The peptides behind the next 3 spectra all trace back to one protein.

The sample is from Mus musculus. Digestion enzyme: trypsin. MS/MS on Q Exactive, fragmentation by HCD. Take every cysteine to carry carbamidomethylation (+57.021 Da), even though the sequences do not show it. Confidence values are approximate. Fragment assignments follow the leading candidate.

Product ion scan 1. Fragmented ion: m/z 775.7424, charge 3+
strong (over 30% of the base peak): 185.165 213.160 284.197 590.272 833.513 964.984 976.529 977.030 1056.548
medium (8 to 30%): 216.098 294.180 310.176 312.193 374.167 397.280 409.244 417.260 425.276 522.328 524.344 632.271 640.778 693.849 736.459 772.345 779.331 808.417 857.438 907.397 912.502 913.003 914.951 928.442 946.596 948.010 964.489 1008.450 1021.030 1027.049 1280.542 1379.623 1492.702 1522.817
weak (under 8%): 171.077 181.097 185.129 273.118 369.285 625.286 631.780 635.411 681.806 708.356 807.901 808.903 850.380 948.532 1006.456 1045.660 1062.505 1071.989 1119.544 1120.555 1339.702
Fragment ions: 833.513 (y7) | 977.030 (y18(2+) iso1) | 976.529 (y18(2+)) | 417.260 (y7(2+)) | 946.596 (y8) | 1280.542 (b13) | 913.003 (y16(2+) iso1) | 310.176 (y2) | 640.778 (b13(2+)) | 425.276 (int. LPTL) | 632.271 (b13-NH3(2+)) | 912.502 (y16(2+)) | 524.344 (int. PTLLV) | 409.244 (y3) | 312.193 (int. LPT) | 948.010 (y17(2+)) | 1379.623 (b14) | 1027.049 (y19(2+)) | 374.167 (b4) | 522.328 (y4) | 1492.702 (b15) | 736.459 (y6) | 294.180 (int. LPT-H2O) | 681.806 (b14-NH3(2+)) | 273.118 (b3) | 635.411 (y5) | 1045.660 (y9)
Match: ASNTGAGDRFSTDVLPTLLVYK
Match probability: 99%

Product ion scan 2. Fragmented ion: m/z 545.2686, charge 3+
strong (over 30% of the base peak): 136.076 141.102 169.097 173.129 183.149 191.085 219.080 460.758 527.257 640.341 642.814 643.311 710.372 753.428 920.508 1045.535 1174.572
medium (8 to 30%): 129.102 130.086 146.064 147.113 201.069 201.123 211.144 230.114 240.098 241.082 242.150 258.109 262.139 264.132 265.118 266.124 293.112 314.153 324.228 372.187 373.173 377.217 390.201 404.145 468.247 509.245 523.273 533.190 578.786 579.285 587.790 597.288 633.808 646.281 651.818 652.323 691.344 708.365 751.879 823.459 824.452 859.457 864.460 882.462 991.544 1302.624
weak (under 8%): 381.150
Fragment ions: 527.257 (y4) | 643.311 (y10-NH3(2+)) | 173.129 (int. SI-CO) | 642.814 (y10-H2O(2+)) | 191.085 (a2) | 1174.572 (y9) | 219.080 (b2) | 753.428 (y6) | 640.341 (y5) | 136.076 (imm(Y)) | 1045.535 (y8) | 201.123 (int. SI) | 258.109 (int. QE) | 390.201 (y3) | 147.113 (y1) | 882.462 (y7) | 242.150 (int. IQ) | 266.124 (int. HQ) | 652.323 (y10(2+) iso1) | 314.153 (b3-H2O) | 293.112 (int. EY) | 579.285 (y9-NH3(2+)) | 373.173 (y3-NH3) | 751.879 (y12(2+)) | 129.102 (y1-H2O) | 372.187 (y3-H2O) | 651.818 (y10(2+)) | 708.365 (y11(2+)) | 864.460 (y7-H2O) | 201.069 (b2-H2O) | 578.786 (y9-H2O(2+)) | 1302.624 (y10) | 130.086 (y1-NH3) | 262.139 (y2) | 265.118 (int. EY-CO) | 523.273 (y8(2+)) | 587.790 (y9(2+)) | 377.217 (y6(2+)) | 240.098 (int. QE-H2O) | 509.245 (y4-H2O) | 230.114 (int. QE-CO) | 264.132 (y4(2+)) | 381.150 (int. HQD)
Match: MSIQEYELIHQDK
Match probability: 99%

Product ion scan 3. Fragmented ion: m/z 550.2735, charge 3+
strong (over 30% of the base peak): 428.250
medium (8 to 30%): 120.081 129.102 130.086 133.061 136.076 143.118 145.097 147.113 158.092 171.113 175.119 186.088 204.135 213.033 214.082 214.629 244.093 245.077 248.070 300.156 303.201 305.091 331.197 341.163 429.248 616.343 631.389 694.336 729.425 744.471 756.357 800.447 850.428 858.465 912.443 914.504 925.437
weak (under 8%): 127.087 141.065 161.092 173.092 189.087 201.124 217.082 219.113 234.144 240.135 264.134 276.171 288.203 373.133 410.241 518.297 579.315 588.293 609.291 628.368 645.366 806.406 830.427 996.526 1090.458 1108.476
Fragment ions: 428.250 (y4) | 129.102 (y1-H2O) | 120.081 (imm(F)) | 331.197 (y3) | 147.113 (y1) | 130.086 (y1-NH3) | 214.629 (y4(2+)) | 1108.476 (b10) | 1090.458 (b10-H2O) | 628.368 (y6) | 410.241 (y4-H2O) | 276.171 (b2) | 234.144 (y2) | 518.297 (b4)
Match: FKLESEDGDSIPPSK
Match probability: 99%

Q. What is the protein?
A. Phosducin (Pdc, Q9QW08).

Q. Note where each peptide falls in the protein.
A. FKLESEDGDSIPPSK (32-46), MSIQEYELIHQDK (70-82), ASNTGAGDRFSTDVLPTLLVYK (170-191).

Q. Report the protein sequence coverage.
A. They cover 50 of 244 residues (20%).